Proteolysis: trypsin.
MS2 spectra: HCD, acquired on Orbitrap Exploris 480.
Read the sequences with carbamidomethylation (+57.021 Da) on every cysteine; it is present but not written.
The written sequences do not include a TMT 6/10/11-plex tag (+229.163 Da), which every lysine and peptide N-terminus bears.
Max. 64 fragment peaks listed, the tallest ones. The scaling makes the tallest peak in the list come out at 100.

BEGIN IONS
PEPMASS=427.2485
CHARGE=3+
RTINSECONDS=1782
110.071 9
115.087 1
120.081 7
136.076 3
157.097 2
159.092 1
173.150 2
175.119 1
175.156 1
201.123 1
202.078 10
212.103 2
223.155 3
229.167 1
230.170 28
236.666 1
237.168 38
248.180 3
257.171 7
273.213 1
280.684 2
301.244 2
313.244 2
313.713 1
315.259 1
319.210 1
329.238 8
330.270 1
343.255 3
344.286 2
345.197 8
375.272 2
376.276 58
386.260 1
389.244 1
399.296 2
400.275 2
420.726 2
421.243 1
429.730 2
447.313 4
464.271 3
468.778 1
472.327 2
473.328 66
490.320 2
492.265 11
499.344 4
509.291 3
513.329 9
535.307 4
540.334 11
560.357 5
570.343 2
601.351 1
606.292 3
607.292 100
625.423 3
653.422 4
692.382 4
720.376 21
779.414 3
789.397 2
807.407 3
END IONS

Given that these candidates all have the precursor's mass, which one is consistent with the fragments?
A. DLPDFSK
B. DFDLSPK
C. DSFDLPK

DFDLSPK (B).

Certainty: 0.98
Peaks accounted for:
ion	m/z
imm. F	120.08
internal LS	201.12
whole tag	230.17
y2(2+)	237.17
y3(2+)	280.68
b1	345.20
y1	376.28
p-18(3+)	421.24
a2	464.27
y2	473.33
b2	492.27
y3	560.36
b3	607.29
a4	692.38
b4	720.38
a5	779.41
b5-18	789.40
b5	807.41